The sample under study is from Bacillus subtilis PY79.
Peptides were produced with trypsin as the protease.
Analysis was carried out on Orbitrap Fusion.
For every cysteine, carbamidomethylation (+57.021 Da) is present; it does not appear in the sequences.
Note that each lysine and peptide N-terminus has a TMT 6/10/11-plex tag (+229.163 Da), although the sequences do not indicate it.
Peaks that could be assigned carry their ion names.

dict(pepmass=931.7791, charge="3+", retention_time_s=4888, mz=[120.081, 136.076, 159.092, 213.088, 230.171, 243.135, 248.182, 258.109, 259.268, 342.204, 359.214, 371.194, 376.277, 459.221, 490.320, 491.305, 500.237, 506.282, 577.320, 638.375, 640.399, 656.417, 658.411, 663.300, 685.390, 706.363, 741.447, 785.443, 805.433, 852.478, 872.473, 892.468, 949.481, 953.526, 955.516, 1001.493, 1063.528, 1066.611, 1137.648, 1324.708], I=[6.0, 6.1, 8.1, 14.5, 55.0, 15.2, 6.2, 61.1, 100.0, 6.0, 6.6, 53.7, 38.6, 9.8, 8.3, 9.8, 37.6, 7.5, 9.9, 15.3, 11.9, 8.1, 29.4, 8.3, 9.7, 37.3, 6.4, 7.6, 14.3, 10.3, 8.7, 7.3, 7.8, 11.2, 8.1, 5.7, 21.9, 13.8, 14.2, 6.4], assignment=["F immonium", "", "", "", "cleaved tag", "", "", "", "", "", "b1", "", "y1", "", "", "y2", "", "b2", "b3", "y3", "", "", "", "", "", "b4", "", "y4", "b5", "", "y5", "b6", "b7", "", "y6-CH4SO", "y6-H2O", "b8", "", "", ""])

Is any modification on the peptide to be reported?
Yes; oxidation on M15.

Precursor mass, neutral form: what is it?
Neutral mass: 2792.315 Da; formula: (m/z − 1.00728) × 3.

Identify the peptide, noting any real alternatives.
EFAEVSGNLPDEQEM(ox)SFFDK (99%)

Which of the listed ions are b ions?
b1, b2, b3, b4, b5, b6, b7 and b8.

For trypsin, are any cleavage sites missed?
None present.

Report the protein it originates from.
Chaperone protein DnaJ (dnaJ, P17631), residues 348 to 367.

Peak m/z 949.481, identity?
m/z 949.481 is b7: the first 7 residues (EFAEVSG), charge 1+.